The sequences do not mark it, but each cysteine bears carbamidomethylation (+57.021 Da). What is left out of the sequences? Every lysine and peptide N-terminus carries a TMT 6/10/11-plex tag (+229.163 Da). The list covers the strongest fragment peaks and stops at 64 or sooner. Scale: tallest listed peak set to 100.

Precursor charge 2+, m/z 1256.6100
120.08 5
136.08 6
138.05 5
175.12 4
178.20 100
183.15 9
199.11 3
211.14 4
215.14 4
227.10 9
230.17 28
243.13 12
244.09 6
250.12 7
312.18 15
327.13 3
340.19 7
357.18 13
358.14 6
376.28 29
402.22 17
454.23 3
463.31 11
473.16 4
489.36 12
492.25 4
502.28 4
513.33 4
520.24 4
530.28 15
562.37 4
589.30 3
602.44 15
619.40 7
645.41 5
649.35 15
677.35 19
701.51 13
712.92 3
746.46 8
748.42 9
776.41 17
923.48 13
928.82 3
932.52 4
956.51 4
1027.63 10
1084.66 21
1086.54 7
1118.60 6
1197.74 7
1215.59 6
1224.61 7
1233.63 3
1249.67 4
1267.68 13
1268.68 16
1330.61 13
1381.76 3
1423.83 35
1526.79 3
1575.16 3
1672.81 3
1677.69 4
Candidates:
1) GDQFVFYEDWGETM[+15.9949]VSK: confident, 99%
Modified residues: oxidation on M14; Molecular formula: C109[13C]8H168N22[15N]2O35S; Theoretical neutral mass: 2511.2034 Da; Precursor mass error: +0.8 ppm; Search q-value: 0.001; From protein: Acylamino-acid-releasing enzyme (Apeh, Q8R146); Location: 203-219; Organism: Mus musculus; Observed mass: 2511.205 Da; Residues the ladder does not order: G1-D2, W10-M14
Fragment matches:
376.28  y(1)
230.17  tag ion
677.35  b(4)
402.22  b(2)
776.41  b(5)
530.28  b(3)
649.35  a(4)
1330.61  b(9)
923.48  b(6)
463.31  y(2)
748.42  a(5)
746.46  y(5)-CH4SO
1224.61  p-CH4SO++
1086.54  b(7)
1118.60  y(8)-CH4SO
1215.59  b(8)
136.08  imm Y
645.41  y(4)-CH4SO
120.08  imm F
932.52  y(7)-CH4SO
502.28  a(3)
562.37  y(3)
1233.63  y(9)-CH4SO
1672.81  y(12)-CH4SO

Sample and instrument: Species of origin: Mus musculus. Sample conditions: run type: fraction series; material: liver; genotype: Hlcs floxed; time: 24 h fasted; tmt mix: eGFP-injected control and iCre-injected Hlcs liver knockout; fraction: 13. The proteins were cleaved with trypsin. Mass spectrometer: Orbitrap Fusion Lumos. Fragmentation method: HCD.